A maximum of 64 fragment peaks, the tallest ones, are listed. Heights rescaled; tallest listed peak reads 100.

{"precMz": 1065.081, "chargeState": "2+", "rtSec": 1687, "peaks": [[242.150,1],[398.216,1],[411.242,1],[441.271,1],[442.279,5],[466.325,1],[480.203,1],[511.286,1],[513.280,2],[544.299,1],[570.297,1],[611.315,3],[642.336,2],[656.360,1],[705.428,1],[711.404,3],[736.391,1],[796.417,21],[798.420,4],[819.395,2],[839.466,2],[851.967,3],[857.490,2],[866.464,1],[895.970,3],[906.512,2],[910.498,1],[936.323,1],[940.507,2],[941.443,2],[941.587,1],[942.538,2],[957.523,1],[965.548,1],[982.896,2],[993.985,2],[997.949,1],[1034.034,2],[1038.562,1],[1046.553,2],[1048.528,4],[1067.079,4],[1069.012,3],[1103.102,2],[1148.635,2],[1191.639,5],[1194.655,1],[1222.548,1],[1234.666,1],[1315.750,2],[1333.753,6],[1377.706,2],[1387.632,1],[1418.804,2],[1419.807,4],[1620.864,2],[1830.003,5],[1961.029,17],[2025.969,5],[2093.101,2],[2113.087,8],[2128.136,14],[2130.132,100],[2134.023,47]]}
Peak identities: 796.42 (y7), 1333.75 (b15), 442.28 (y4), 711.40 (b7), 1148.64 (y11), 1315.75 (b15-H2O), 839.47 (b9), 910.50 (b10), 1038.56 (b12)
Best candidate: TVVQPSVGAAAGPVVPPC(cam)PGRI
How sure: highly likely
Mods: carbamidomethylation on C18 | Elemental formula: C94H157N27O27S | Intensity explained: 13% | Cleavages seen: 7 of 21 | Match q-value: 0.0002 | From protein: Alpha-2-HS-glycoprotein (AHSG, P02765) | Protein positions: 341-362 | Taxon: Homo sapiens | Specificity: one end was not made by the enzyme | Stretches of unproven order: T1-V7, G8-A9, P13-V15, P16-C18, P19-I22

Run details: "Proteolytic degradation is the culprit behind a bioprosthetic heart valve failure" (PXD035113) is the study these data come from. Sample species: Homo sapiens. Digestion: trypsin. The peptides were measured on maXis.